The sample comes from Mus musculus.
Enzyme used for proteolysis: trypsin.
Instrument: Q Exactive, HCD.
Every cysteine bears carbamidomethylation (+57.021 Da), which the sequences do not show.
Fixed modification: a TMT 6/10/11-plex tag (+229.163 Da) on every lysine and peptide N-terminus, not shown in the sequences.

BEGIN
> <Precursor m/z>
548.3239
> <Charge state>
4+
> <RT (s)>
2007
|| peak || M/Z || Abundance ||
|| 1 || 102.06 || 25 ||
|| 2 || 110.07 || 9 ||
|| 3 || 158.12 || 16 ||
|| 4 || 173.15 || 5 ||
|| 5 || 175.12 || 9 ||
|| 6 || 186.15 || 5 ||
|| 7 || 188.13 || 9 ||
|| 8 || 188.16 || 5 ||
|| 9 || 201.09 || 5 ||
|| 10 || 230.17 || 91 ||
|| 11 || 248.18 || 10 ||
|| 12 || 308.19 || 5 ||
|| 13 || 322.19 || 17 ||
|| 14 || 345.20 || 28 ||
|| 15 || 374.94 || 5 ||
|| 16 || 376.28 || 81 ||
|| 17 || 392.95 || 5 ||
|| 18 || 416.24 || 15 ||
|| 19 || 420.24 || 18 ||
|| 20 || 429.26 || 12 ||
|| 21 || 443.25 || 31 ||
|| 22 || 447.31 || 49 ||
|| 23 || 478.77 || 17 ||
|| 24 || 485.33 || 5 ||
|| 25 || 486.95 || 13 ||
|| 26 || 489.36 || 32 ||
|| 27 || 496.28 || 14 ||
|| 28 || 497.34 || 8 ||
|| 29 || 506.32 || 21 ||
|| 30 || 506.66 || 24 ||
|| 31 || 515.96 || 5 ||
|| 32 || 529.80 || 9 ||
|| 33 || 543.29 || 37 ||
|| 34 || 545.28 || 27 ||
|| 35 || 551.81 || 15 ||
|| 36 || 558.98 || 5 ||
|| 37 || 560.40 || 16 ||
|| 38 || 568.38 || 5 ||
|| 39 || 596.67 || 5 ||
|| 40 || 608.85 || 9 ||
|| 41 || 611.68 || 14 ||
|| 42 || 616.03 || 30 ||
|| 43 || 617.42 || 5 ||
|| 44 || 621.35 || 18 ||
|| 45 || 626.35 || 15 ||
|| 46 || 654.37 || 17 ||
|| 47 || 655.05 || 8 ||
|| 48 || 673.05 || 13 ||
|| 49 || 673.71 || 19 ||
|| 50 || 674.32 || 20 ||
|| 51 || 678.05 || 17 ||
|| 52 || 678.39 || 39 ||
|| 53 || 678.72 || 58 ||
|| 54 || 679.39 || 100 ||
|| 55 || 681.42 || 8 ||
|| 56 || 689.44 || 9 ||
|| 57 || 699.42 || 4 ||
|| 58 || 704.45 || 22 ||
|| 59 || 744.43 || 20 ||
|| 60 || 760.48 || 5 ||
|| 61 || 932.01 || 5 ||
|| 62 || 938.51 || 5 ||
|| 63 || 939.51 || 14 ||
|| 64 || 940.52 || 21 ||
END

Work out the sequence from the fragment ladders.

Precursor m/z 548.3239 at 4+ works out to 2189.266 Da neutral mass.

y series | from C-terminus | start H2O + H+ (19.018):
y1 376.28: +357.26 = K(+229.16)
y2 489.36: +113.08 = L/I
y3 617.42: +128.06 = Q
y4 704.45: +87.03 = S
Difference between MH+ and the last y ion: 1485.82 = residues not identified by this step

The b series is read from the N-terminus and starts from a proton (1.007):
b1 345.20: +344.19 = D with the terminal +229.16
b2 416.24: +71.04 = A
b3 545.28: +129.04 = E
b4 674.32: +129.04 = E

Joining the ladders at b 674.32 and y 704.45: 812.51 = residues not identified by this step

Combined: DAEE<812.51>SQLK. These steps give only the mass of each gap. L stands for leucine or isoleucine, which have the same mass.

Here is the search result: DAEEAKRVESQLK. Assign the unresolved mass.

812.51: AK[TMT6plex]RVE, 812.507 by calculation
Whole peptide: calculated 2189.262 Da, measured 2189.266.

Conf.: 99%
Peaks accounted for:
Imm-E: 102.06
whole tag: 230.17
b1: 345.20
y1: 376.28
b2: 416.24
b7+++: 420.24
y2: 489.36
b9+++: 496.28
y9+++: 506.32
y9+++ isotope: 506.66
b6-NH3++: 543.29
b3: 545.28
b6++: 551.81
y12+++: 616.03
y3: 617.42
b7-NH3++: 621.35
b4: 674.32
y4: 704.45